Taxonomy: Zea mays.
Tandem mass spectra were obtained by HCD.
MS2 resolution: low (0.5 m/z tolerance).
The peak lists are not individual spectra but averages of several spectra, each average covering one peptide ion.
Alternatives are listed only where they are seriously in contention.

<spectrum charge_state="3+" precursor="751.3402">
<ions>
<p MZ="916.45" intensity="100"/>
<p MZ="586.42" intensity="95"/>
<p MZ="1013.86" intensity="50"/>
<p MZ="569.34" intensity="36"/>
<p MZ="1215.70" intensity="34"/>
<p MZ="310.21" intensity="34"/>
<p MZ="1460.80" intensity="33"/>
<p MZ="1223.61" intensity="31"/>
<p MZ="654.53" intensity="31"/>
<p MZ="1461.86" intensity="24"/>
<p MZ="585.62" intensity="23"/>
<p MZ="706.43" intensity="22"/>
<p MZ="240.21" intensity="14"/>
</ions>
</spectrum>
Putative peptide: AHTDETHGTSADINENTPVDK, probability 90%
Elemental formula: C91H142N28O39
Share of listed intensity explained: 49%
Residues the ladder does not order: A1-T3, D4-H7, G8-S10, A11-D12, N14-K21
Ion assignments: 916.45 y8; 1215.70 y11; 1460.80 y14; 310.21 b3; 1223.61 b12; 1461.86 y14 M+1